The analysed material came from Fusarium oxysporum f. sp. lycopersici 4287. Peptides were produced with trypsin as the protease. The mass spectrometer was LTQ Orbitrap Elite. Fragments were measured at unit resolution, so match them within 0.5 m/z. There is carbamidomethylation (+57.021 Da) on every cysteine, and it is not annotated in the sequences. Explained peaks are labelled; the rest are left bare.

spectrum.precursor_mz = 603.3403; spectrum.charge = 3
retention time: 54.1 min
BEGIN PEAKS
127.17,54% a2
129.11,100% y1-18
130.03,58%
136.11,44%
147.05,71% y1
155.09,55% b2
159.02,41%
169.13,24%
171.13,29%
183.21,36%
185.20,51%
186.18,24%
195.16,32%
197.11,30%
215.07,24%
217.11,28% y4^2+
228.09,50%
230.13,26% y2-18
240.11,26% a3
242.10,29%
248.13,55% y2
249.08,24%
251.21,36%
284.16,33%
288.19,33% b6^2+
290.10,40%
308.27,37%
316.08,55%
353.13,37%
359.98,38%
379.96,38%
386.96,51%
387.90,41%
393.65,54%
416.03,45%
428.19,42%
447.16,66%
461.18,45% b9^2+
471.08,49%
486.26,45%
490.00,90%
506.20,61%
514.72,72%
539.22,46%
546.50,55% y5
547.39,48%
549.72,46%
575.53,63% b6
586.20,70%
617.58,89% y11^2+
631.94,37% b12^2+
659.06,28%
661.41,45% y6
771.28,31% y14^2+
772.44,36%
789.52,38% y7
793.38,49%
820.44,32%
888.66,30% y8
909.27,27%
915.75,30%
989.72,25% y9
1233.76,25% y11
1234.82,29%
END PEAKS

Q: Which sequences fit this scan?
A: GPLHGIPFTVKDNIATK
Assignment confidence: very strong, 99%

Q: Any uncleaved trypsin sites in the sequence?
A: Missed cleavages: 1; C-terminal to K11.

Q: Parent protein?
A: Amidase domain-containing protein (FOXG_11632, A0A0J9WR52), residues 124 to 140.

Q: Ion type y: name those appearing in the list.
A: y1, y2, y4, y5, y6, y7, y8, y9, y11 and y14.